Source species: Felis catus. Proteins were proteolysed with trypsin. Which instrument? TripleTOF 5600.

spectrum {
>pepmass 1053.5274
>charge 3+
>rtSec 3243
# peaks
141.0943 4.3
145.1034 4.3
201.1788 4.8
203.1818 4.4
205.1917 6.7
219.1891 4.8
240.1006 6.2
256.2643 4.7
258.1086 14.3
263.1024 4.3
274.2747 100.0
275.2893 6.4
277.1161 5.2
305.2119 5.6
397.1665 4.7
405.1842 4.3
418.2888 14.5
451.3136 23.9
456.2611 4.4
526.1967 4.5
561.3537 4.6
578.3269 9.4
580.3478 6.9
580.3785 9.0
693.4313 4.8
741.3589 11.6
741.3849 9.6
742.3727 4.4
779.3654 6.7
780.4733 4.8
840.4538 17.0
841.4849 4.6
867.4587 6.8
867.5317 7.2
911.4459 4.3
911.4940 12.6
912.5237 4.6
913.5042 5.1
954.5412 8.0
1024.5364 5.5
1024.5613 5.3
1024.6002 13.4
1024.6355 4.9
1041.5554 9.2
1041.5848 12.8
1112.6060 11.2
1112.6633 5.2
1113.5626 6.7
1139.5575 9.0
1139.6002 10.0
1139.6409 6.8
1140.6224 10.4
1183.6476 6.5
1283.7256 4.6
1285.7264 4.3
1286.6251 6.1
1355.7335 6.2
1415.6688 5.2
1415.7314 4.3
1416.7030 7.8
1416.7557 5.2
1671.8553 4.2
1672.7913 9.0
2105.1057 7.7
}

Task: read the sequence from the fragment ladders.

The precursor's neutral mass is 3157.560 Da, given m/z 1053.5274 and charge 3+.

Beginning at water plus a proton (19.018), read the y ions from the C-terminus:
y1 451.3136: +432.2958 = K(+304.21)
y3 693.4313: +242.1177 = maybe E + L/I, or N + Q; order not shown
y4 780.4733: +87.0420 = S
y6 954.5412: +174.0679 = tentatively S + S
y7 1041.5848: +87.0436 = S
y8 1112.6060: +71.0212 = A
y9 1183.6476: +71.0416 = A
y11 1355.7335: +172.0859 = maybe A + T; order not shown
Subtract the last y ion from the whole peptide (MH+): 1802.83 = a stretch that the mass alone does not identify

b ions: N-terminus first, starting mass one proton (1.007):
b1 418.2888: +417.2815 = L/I with the terminal +304.21
b2 578.3269: +160.0381 = C(+57.02)
b3 741.3849: +163.0580 = Y
b4 840.4538: +99.0689 = V
b5 911.4940: +71.0402 = A
b6 1024.5613: +113.0673 = L/I
b7 1139.6002: +115.0389 = D

Given the precursor mass, the b ion at 1139.6002 and the y ion at 1355.7335 break bonds that are 664.24 apart: a stretch that the mass alone does not identify

What the steps support is [iTRAQ8plex]-LC[Carbamidomethyl]YVALD(664.24 Da)(172.0859 Da)AAS(174.0679 Da)S(242.1177 Da)K[iTRAQ8plex]; they leave the rest open. Read L as L or I.

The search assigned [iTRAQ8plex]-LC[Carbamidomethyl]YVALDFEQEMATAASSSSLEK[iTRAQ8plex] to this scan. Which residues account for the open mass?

FEQEM accounts for the 664.24 gap (calc. 664.253).
AT accounts for the 172.0859 gap (calc. 172.085).
SS accounts for the 174.0679 gap (calc. 174.064).
LE accounts for the 242.1177 gap (calc. 242.127).
Whole peptide: calculated 3157.577 Da, measured 3157.560.

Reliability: 99%
Ions assigned: 305.2119 = cleaved tag | 418.2888 = b1 | 451.3136 = y1 | 578.3269 = b2 | 693.4313 = y3 | 741.3849 = b3 | 780.4733 = y4 | 840.4538 = b4 | 911.4940 = b5 | 954.5412 = y6 | 1024.5364 = y7-NH3 | 1024.5613 = b6 | 1041.5848 = y7 | 1112.6060 = y8 | 1139.6002 = b7 | 1183.6476 = y9 | 1355.7335 = y11 | 1415.7314 = b9 | 1672.7913 = b11